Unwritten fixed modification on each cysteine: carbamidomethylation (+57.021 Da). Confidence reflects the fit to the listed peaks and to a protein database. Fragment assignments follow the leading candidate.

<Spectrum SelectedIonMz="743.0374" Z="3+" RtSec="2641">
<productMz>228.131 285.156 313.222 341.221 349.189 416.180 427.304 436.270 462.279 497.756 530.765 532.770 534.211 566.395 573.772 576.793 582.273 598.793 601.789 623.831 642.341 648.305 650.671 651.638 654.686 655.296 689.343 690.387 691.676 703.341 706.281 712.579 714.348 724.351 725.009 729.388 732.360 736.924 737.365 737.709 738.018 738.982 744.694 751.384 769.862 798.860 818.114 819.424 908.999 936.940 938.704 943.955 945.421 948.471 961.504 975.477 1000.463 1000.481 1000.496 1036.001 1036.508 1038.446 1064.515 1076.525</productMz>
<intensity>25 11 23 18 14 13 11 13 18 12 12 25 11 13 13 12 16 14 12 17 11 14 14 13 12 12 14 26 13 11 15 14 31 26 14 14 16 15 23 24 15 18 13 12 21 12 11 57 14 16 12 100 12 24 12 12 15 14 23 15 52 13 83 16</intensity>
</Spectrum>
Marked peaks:
y(17)++: 943.955
y(20)++: 1064.515
y(7): 819.424
y(6): 690.387
b(3): 228.131
b(11)++: 532.770
y(8): 948.471
a(4): 313.222
precursor-NH3+++: 737.365
y(4): 462.279
b(4): 341.221
y(9): 1076.525
y(10)++: 582.273
y(19)++: 1036.001
y(3): 349.189
y(18)++: 1000.481
y(10)-NH3++: 573.772
internal EASQ: 416.180
b(19)++: 975.477
b(8): 751.384
Matches:
  VGAISADHLEASQEEDIIAMK | almost certain, 99%
Calculated monoisotopic mass: 2226.0838 Da
Precursor mass error: +2.9 ppm
Intensity explained: 45%
Source protein: Imidazolonepropionase (NEF87_001146, A0ABY6HMX3)
Position in protein: 273-293
Species: Candidatus Lokiarchaeum
Precursor neutral mass: 2226.090 Da
Order not shown by the fragments: S5-H8, L9-A11, D16-I17, M20-K21

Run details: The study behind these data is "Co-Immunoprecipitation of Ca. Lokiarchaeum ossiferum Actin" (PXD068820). Biological source: Candidatus Lokiarchaeum ossiferum. Experimental condition: material: formaldehyde-crosslinked cell lysate; treatment: anti-Lokiactin antibody pull-down; extract: immunoprecipitation, on-bead digest. Proteins were cut into peptides with trypsin. The measurements were made on timsTOF HT.